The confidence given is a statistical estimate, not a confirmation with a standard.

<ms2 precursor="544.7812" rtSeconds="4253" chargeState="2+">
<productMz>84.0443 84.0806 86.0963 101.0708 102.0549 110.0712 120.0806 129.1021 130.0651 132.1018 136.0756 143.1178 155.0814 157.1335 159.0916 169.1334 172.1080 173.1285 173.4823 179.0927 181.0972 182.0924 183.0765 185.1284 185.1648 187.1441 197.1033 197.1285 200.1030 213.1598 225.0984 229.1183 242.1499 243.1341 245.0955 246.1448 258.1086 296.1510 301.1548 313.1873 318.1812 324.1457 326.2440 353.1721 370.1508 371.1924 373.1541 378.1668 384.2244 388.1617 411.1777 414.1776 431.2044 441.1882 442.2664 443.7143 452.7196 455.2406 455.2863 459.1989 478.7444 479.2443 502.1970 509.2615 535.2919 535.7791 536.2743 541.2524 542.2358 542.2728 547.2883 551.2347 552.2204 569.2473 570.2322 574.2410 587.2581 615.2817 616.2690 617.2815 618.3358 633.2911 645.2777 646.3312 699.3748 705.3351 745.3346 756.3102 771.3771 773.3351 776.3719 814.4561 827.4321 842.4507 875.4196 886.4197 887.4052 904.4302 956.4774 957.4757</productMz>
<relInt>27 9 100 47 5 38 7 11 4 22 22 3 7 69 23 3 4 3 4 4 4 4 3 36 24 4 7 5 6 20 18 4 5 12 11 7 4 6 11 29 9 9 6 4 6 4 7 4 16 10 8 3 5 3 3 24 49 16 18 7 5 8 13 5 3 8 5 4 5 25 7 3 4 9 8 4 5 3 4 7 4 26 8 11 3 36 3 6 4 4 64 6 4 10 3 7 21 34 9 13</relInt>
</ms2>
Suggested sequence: ALQAYSHWL
ID confidence: 99%
Modified residues: none
Molecular formula: C52H73N13O13
Calculated mass: 1087.5451 Da
Error: +2.5 ppm
Share of listed intensity explained: 66%
Backbone bonds with an ion: 8 of 8
Residues the ladder does not order: none
Peak annotations: y(1) (132.1018); y(2) (318.1812); y(3) (455.2406); y(4) (542.2728); y(5) (705.3351); y(5)++ (353.1721); y(6) (776.3719); y(7) (904.4302); y(7)++ (452.7196); y(8)++ (509.2615); b(2) (185.1284); b(3) (313.1873); b(4) (384.2244); b(5) (547.2883); b(7) (771.3771); y(7)-H2O (886.4197); y(7)-NH3 (887.4052); y(7)-H2O++ (443.7143); a(2) (157.1335); precursor-H2O++ (535.7791); int(QA-CO) (172.1080); int(SH-CO) (197.1033); int(QA) (200.1030); int(SH) (225.0984); int(LQ) (242.1499); int(HW-CO) (296.1510); int(HW) (324.1457); int(YSH-H2O) (370.1508); int(YSH) (388.1617); int(SHW) (411.1777); int(AYSH) (459.1989); int(YSHW) (574.2410); imm. Q-NH3 (84.0443); imm. L/I (86.0963); imm. Q (101.0708); imm. H (110.0712); imm. Y (136.0756); imm. W (159.0916)
Probably co-isolated: VILEPM[Oxidation]QEL/2 at m/z 544.29, with b(2) (213.1598); b(3) (326.2440); b(4) (455.2863); y(5) (633.2911); b(6) (699.3748); b(7) (827.4321); y(7) (875.4196); b(8) (956.4774)

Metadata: Organism: Homo sapiens. Recorded for this sample: run type: fraction series; strain: SK-N-MC expressing HLA-A*02:01; material: cells; health: Ewing sarcoma; treatment: interferon gamma; dose: 100 IU/mL; time: 24 h; extract: HLA class I peptides (bb7.2 immunoprecipitation); fraction: 6. Keep in mind that nobody digested this sample with a protease before measuring it. Setup: Orbitrap Fusion, HCD.